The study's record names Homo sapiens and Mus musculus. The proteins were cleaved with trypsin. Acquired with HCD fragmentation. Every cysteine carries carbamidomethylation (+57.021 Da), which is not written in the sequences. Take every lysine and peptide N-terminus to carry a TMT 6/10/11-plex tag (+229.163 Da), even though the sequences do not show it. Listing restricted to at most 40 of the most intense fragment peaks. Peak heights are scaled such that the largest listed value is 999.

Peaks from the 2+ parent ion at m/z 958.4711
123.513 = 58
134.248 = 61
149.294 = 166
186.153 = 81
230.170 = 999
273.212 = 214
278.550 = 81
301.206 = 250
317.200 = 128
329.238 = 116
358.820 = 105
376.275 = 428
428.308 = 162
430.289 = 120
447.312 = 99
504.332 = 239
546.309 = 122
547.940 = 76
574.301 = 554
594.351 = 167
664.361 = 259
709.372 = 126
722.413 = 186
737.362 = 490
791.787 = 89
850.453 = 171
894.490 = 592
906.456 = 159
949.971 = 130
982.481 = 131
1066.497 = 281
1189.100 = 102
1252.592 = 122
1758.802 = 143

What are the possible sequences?
ASGEYICNQCGAK
Conf.: 99%

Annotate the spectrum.
230.170 [whole tag], 273.212 [a1], 301.206 [b1], 376.275 [y1], 430.289 [y2-NH3], 447.312 [y2], 504.332 [y3], 546.309 [a4], 574.301 [b4], 664.361 [y4], 709.372 [a5], 737.362 [b5], 850.453 [b6], 906.456 [y6], 949.971 [p-NH3++], 1066.497 [y7], 1252.592 [b9]

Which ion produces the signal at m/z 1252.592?
The peak at m/z 1252.592 belongs to b9, i.e. the first 9 residues (ASGEYICNQ), charge 1+.

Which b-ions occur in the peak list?
b1, b4, b5, b6 and b9.

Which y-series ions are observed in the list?
y1, y2, y3, y4, y6 and y7.

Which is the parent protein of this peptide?
Zinc finger protein 521 (Znf521, Q6KAS7, Mus musculus), residues 630 to 642.